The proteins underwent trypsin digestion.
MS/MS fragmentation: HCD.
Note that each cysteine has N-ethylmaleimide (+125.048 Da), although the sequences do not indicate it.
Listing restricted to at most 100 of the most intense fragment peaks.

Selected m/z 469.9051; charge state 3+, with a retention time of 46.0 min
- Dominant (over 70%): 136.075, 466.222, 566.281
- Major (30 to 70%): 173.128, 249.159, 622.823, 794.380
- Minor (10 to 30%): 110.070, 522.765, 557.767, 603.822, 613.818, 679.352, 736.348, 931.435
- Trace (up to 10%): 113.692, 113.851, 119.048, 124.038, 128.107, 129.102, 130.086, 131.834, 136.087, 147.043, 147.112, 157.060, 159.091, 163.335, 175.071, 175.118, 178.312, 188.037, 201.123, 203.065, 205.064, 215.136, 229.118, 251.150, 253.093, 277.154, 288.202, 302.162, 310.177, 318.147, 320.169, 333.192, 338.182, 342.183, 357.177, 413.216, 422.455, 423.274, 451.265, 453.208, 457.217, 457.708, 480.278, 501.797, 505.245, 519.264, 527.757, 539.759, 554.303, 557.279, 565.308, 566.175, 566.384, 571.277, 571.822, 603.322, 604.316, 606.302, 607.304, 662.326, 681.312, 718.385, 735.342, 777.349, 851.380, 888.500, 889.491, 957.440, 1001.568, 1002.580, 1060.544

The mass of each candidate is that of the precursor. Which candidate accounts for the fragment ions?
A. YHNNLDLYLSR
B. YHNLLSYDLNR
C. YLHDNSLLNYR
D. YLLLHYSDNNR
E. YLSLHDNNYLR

Choice E (YLSLHDNNYLR). Matches (b and y ions) = 3 for A, 3 for B, 6 for C, 4 for D and 13 for E.

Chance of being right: 0.99
Marked peaks:
  110.070 immonium H
  136.075 immonium Y
  173.128 internal LS-CO
  175.118 y1
  201.123 internal LS
  249.159 a2
  251.150 internal LH
  253.093 internal HD
  277.154 b2
  288.202 y2
  320.169 internal SLH-H2O
  338.182 internal SLH
  451.265 y3
  453.208 internal SLHD
  457.217 y7-H2O++
  457.708 y7-NH3++
  466.222 y7++
  522.765 y8++
  557.279 y9-H2O++
  557.767 y9-NH3++
  565.308 y4
  566.281 y9++
  613.818 y10-H2O++
  622.823 y10++
  662.326 y5-NH3
  679.352 y5
  777.349 y6-NH3
  794.380 y6
  931.435 y7
  957.440 b8